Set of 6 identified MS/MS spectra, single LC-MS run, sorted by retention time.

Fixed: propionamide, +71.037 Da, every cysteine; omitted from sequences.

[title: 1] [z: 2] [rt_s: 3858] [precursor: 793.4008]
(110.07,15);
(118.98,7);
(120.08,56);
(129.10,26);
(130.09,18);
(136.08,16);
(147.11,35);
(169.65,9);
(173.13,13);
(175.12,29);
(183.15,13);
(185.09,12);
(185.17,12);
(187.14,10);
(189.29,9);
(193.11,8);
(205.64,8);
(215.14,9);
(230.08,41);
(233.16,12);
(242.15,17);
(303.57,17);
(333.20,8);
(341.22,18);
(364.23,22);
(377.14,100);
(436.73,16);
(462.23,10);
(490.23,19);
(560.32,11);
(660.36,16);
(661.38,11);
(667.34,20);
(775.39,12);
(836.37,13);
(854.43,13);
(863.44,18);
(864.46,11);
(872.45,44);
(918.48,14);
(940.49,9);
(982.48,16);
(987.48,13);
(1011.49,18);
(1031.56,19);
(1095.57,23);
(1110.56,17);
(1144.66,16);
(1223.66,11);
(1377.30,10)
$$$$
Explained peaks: 147.11 -> y1, 560.32 -> y4, 854.43 -> y6, 982.48 -> y7, 1095.57 -> y8, 230.08 -> b2, 377.14 -> b3, 490.23 -> b4, 129.10 -> y1-H2O, 130.09 -> y1-NH3, 918.48 -> y7-CH4SO, 462.23 -> a4, 110.07 -> imm. H, 120.08 -> imm. F, 136.08 -> imm. Y
Call: NDFLIQM[Oxidation]FHYIK via the M+1 peak [confident]
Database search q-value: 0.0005
Protein: Aspartoacylase (ASPA, P46446)

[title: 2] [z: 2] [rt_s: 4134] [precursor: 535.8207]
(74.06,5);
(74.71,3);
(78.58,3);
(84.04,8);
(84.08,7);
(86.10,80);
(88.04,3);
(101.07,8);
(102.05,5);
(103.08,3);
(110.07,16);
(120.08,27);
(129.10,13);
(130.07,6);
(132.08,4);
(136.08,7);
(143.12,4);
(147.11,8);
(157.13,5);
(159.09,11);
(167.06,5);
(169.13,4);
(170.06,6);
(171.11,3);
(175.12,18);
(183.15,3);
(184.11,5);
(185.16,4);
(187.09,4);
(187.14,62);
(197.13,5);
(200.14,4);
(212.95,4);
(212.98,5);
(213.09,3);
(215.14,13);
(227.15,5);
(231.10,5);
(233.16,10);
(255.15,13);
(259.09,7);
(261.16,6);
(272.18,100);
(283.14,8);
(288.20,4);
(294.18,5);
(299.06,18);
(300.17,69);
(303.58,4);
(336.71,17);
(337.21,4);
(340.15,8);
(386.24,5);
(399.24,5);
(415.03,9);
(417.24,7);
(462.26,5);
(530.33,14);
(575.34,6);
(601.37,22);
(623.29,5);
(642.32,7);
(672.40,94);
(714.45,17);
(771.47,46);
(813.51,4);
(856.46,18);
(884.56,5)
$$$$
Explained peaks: 175.12 -> y1, 288.20 -> y2, 462.26 -> y4, 575.34 -> y5, 672.40 -> y6, 336.71 -> y6²⁺, 771.47 -> y7, 386.24 -> y7²⁺, 884.56 -> y8, 300.17 -> b2, 399.24 -> b3, 272.18 -> a2, 169.13 -> internal-VP-CO, 197.13 -> internal-VP, 86.10 -> imm. L/I, 159.09 -> imm. W
Call: WIVPISSIR [confident]
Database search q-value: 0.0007
Protein: Aminopeptidase N (ANPEP, P79098)
Peptide ends: one end was not made by the enzyme

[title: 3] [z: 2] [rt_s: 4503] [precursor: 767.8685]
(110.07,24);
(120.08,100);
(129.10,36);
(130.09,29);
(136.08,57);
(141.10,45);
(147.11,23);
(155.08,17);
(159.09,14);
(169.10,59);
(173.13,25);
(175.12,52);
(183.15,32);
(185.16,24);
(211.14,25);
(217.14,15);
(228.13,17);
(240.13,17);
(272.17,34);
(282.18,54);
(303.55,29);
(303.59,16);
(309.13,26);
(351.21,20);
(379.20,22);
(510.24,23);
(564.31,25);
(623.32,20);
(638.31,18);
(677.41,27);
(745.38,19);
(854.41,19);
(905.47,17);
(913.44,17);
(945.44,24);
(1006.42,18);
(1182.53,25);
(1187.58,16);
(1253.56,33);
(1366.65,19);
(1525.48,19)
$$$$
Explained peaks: 147.11 -> y1, 379.20 -> y3, 510.24 -> y4, 623.32 -> y5, 1182.53 -> y9, 1253.56 -> y10, 1366.65 -> y11, 169.10 -> b2, 282.18 -> b3, 129.10 -> y1-H2O, 130.09 -> y1-NH3, 141.10 -> a2, 159.09 -> imm. W
Call: APLAEQ[Deamidated]WDLMTMK [fairly confident]
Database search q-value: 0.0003
Protein: Amine oxidase [flavin-containing] B (MAOB, P56560)

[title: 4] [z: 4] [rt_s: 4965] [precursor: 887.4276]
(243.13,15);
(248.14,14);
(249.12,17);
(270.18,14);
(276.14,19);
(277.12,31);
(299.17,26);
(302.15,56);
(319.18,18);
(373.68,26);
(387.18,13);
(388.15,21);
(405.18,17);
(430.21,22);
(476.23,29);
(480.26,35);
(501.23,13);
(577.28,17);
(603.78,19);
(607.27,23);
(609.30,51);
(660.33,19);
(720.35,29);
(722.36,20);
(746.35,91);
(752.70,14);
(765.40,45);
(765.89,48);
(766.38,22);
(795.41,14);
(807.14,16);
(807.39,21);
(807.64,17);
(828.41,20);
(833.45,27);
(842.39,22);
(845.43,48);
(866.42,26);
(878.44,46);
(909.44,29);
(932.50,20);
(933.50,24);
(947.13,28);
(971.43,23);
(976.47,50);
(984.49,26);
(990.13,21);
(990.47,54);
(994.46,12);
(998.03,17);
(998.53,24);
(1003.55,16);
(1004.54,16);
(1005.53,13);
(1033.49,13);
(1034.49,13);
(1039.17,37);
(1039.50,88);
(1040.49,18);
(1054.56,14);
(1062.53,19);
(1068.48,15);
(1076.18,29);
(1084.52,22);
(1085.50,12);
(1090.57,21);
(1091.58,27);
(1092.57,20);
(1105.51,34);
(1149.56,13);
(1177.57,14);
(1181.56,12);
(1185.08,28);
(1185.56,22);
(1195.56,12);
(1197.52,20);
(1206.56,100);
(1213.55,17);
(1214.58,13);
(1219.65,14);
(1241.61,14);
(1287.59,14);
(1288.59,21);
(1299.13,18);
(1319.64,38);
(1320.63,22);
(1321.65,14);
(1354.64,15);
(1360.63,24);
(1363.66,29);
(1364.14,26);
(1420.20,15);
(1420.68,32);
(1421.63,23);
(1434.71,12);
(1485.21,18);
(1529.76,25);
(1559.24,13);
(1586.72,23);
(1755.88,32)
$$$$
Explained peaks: 480.26 -> y4, 609.30 -> y5, 746.35 -> y6, 373.68 -> y6²⁺, 845.43 -> y7, 976.47 -> y8, 1105.51 -> y9, 1206.56 -> y10, 603.78 -> y10²⁺, 1319.64 -> y11, 660.33 -> y11²⁺, 1529.76 -> y13, 765.40 -> y13²⁺, 1755.88 -> y15, 878.44 -> y15²⁺, 984.49 -> y17²⁺, 1062.53 -> y18²⁺, 1185.08 -> y20²⁺, 1241.61 -> y21²⁺, 1299.13 -> y22²⁺, 866.42 -> y22³⁺, 1363.66 -> y23²⁺, 909.44 -> y23³⁺, 1420.20 -> y24²⁺, 947.13 -> y24³⁺, 990.13 -> y25³⁺, 1039.17 -> y26³⁺, 302.15 -> b3, 430.21 -> b4, 577.28 -> b5, 1421.63 -> b12, 828.41 -> y7-NH3, 1354.64 -> y23-H2O²⁺, 243.13 -> internal-EL, 248.14 -> internal-QF-CO, 249.12 -> internal-FE-CO, 276.14 -> internal-QF, 277.12 -> internal-FE, 299.17 -> internal-AVQ, 990.47 -> y25³⁺ 13C, 1039.50 -> y26³⁺ 13C
Call: MAVQFELEDLNMRPDPEPLLTEMVHEAAYR via the M+2 peak [fairly confident]; MAVQFELEDLN[Deamidated]MRPDPEPLLTEMVHEAAYR via the M+1 peak [doubtful]
Either deamidation, or the instrument picked a heavier isotope.
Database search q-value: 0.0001
Protein: Mitochondrial-processing peptidase subunit alpha (PMPCA, Q0P5M8)

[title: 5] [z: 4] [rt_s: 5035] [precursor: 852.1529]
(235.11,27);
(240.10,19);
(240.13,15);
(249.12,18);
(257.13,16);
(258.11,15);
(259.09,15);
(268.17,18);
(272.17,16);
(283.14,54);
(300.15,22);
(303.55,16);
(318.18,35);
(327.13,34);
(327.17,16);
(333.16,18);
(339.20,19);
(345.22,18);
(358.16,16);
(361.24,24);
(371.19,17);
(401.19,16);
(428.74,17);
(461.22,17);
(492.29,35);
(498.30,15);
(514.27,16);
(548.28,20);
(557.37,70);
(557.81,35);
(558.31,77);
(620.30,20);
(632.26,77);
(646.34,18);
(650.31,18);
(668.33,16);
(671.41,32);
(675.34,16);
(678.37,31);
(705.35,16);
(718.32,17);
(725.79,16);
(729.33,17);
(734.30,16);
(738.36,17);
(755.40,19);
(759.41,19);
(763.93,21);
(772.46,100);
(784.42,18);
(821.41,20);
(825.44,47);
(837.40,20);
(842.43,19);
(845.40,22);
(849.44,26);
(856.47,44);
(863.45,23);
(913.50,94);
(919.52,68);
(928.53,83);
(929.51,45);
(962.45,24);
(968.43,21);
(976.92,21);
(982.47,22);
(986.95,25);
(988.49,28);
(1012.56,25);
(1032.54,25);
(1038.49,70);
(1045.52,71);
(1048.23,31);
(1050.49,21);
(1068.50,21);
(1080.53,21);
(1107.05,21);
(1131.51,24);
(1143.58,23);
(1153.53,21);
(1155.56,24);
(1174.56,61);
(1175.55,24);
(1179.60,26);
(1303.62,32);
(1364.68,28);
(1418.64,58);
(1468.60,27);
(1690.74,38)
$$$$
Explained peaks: 361.24 -> y3, 671.41 -> y6, 772.46 -> y7, 919.52 -> y8, 705.35 -> y12²⁺, 235.11 -> b2, 632.26 -> b6, 1179.60 -> y10-H2O, 1418.64 -> b13-NH3
Call: FSDPGQPMSFVLEFHFEPDDYFTNPVLTK via the M+1 peak [fairly confident]
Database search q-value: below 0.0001
Protein: Nucleosome assembly protein 1-like 4 (NAP1L4, Q2TA40)

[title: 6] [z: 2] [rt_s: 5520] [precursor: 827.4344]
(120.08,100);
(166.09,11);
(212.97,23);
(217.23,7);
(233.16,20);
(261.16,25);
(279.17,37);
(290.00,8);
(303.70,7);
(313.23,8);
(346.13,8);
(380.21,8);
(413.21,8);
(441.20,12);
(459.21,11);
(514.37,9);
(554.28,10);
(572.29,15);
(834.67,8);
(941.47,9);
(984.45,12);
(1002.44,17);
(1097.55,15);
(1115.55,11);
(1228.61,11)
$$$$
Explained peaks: 166.09 -> y1, 279.17 -> y2, 346.13 -> b3, 459.21 -> b4, 572.29 -> b5, 1002.44 -> b9, 1115.55 -> b10, 1228.61 -> b11, 261.16 -> y2-H2O, 441.20 -> b4-H2O, 554.28 -> b5-H2O, 984.45 -> b9-H2O, 1097.55 -> b10-H2O, 120.08 -> imm. F
Call: ETDLLLDDSLLFLF [confident]
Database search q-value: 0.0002
Protein: Peroxiredoxin-5, mitochondrial (PRDX5, Q9BGI1)
Peptide ends: one end was not made by the enzyme

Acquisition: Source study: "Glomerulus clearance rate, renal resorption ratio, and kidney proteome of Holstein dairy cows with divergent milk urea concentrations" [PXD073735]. Sample species: Bos taurus. Recorded for this sample: strain: German Holstein; material: kidney cortex and medulla; medium: total mixed ration, 15% crude protein. The proteins had been digested by trypsin. Mass spectrometer used: Q Exactive HF.